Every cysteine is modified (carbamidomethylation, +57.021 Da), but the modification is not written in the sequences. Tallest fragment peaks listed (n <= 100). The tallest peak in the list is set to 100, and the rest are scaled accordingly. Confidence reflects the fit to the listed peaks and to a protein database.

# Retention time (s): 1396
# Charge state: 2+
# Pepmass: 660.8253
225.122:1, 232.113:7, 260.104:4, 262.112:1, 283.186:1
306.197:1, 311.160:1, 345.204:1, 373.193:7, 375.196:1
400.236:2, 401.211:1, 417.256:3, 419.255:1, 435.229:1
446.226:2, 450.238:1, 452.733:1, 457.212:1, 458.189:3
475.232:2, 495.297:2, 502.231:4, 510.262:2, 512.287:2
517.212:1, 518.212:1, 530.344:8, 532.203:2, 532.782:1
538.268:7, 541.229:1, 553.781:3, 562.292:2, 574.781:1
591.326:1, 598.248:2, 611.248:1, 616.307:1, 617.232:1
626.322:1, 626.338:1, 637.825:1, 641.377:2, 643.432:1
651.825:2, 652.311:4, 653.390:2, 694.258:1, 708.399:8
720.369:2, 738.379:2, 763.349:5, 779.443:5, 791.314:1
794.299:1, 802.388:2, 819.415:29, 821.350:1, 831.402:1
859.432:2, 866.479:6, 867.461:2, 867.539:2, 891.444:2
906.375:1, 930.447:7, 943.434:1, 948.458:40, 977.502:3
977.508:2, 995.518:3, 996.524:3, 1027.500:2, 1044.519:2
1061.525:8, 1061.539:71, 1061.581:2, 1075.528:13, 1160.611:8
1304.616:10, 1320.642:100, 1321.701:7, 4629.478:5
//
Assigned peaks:
  232.113 a2+
  260.104 b2+
  373.193 b3+
  400.236 y3-NH3+
  401.211 y6-H2O++
  417.256 y3+
  502.231 b4+
  517.212 int CELN
  530.344 y4+
  641.377 y5-H2O+
  651.825 precursor-H2O++
  652.311 precursor-NH3++
  791.314 b6+
  802.388 y6-NH3+
  819.415 y6+
  930.447 y7-H2O+
  948.458 y7+
  1044.519 y8-NH3+
  1061.539 y8+
  1160.611 y9+
  1320.642 precursor+
Putative IDs:
* CVLECELNKR, 0.99
Modified residues: only the fixed ones
Theoretical neutral mass: 1319.6326 Da
Precursor mass error: +2.6 ppm
Intensity explained: 66%
Bond coverage: 6 of 9
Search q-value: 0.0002
Precursor neutral mass: 1319.636 Da
Residues whose order the peaks leave open: C5-E6, N8-R10

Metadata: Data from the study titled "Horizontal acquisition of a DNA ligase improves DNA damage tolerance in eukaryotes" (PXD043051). The sample was taken from Adineta vaga. Sample details: material: whole animal soluble protein extract. Proteins were subjected to digestion with trypsin. Analysis was carried out on timsTOF Pro.